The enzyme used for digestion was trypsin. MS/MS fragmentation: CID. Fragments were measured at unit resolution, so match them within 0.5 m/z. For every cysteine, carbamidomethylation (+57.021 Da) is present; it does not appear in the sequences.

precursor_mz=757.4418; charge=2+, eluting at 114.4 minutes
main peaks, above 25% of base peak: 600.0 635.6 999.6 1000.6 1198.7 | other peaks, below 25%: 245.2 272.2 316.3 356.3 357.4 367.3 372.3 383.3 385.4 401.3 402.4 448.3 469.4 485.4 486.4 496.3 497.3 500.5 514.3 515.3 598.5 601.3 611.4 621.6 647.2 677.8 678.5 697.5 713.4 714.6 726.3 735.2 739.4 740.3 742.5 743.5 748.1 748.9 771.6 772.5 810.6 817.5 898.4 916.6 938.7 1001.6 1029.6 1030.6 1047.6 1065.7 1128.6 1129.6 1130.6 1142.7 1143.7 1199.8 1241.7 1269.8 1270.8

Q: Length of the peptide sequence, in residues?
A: It contains 13 residues.

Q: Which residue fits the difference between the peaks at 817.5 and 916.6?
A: For a gap of 99.1, the match is valine (V), with residue mass 99.1.

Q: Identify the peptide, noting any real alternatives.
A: MIAPYQIVIIPQK (prob. 0.99)

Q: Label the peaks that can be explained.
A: 372.3 y3, 485.4 y4, 598.5 y5, 697.5 y6, 810.6 y7, 938.7 y8, 1198.7 y10, 600.0 y10++, 1269.8 y11, 635.6 y11++, 245.2 b2, 316.3 b3, 817.5 b7, 916.6 b8, 1029.6 b9, 1142.7 b10, 1030.6 b9 iso1, 1143.7 b10 iso1, 1199.8 y10 iso1, 1270.8 y11 iso1

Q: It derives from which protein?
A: Probable proline--tRNA ligase, mitochondrial (CGI_10019275, K1RN82), residues 353 to 365 (not unique: other genes encoding it, 1).